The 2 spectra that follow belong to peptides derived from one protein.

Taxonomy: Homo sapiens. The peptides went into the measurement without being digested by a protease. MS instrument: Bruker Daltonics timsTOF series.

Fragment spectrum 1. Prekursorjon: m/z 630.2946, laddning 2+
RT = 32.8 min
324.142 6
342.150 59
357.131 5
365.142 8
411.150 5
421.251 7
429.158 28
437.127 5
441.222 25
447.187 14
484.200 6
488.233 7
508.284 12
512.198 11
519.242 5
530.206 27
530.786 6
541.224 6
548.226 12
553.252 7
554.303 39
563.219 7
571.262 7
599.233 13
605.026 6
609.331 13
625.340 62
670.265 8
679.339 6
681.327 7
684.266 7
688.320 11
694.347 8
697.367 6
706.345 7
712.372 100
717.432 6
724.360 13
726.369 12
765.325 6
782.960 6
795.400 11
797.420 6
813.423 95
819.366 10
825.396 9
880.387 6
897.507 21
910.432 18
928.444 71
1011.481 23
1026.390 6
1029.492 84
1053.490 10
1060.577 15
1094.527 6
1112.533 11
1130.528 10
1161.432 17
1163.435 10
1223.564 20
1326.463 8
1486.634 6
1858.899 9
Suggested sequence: ETTDTSALVHW, 99%
Explained peaks: 324.142 is y2-H2O; 342.150 is y2; 421.251 is internal ALVH; 429.158 is b4-H2O; 441.222 is y3; 519.242 is b10-H2O^2+; 530.206 is b5-H2O; 554.303 is y4; 625.340 is y5; 712.372 is y6; 795.400 is y7-H2O; 813.423 is y7; 819.366 is b8; 910.432 is y8-H2O; 928.444 is y8; 1011.481 is y9-H2O; 1029.492 is y9; 1112.533 is y10-H2O; 1130.528 is y10

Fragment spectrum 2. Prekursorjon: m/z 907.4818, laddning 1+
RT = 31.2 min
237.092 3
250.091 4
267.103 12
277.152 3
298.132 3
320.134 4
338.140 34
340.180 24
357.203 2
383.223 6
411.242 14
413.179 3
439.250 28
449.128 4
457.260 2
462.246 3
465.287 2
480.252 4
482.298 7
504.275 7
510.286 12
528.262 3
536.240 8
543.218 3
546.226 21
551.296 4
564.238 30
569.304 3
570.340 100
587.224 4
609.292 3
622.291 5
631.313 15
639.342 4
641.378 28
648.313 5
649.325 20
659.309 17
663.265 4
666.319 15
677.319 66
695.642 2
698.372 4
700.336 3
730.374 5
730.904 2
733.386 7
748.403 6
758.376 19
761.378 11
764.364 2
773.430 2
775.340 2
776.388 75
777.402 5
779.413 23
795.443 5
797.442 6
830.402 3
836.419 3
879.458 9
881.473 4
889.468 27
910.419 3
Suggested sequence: EHAPELVL, 99%
Explained peaks: 267.103 is b2; 298.132 is internal APE; 338.140 is b3; 340.180 is internal PEL; 439.250 is internal PELV; 536.240 is a5; 546.226 is b5-H2O; 564.238 is b5; 570.340 is y5; 641.378 is y6; 649.325 is a6; 659.309 is b6-H2O; 677.319 is b6; 758.376 is b7-H2O; 776.388 is b7; 777.402 is b7 iso1; 889.468 is precursor-H2O

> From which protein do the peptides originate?
Leucine-rich repeat neuronal protein 4 (LRRN4, Q8WUT4).

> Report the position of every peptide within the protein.
EHAPELVL (460-467), ETTDTSALVHW (590-600).

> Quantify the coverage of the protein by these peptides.
19 of 740 residues (3%).